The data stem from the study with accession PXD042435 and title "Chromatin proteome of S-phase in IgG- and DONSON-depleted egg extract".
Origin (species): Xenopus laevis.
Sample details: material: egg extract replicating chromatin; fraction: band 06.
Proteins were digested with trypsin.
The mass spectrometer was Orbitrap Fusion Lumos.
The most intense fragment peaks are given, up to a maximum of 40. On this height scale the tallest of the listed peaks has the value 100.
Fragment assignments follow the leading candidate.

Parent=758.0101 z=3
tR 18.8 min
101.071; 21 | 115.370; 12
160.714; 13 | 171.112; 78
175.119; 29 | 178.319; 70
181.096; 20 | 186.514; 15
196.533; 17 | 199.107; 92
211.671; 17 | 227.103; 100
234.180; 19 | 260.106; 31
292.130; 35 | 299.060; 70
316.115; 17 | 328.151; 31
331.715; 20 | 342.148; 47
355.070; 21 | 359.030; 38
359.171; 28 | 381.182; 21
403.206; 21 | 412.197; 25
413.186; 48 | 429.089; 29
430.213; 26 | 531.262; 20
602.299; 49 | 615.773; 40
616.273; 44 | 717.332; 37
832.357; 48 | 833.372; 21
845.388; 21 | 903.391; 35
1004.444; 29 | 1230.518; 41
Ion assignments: y_1 +R at 175.119, y_3 +NN at 403.206, y_4 +Q at 531.262, y_5 +A at 602.299, y_6 +D at 717.332, y_7 +D at 832.357, y_8 +A at 903.391, y_9 +T at 1004.444, y_11 +PE at 1230.518, y_11^2 at 615.773, b_2 +QM at 260.106, b_3 +V at 359.171, b_4 +A at 430.213, b_3-NH3 at 342.148, b_4-H2O at 412.197, b_4-NH3 at 413.186, a_1 at 101.071, internal VA at 171.112, internal PT-H2O at 181.096, internal PT at 199.107, internal EP at 227.103, internal DAE at 316.115, internal EPT at 328.151, y_11^2 13C at 616.273
Call: QMVAVDAEPTPETADDAQNNR, probability 0.99
Modified residues: none; Molecular formula: C91H146N28O38S; Calculated monoisotopic mass: 2271.0074 Da; Explained intensity: 69%; Bonds covered: 12 of 20; Residues whose order the peaks leave open: Q1-M2, V5-T10, P11-E12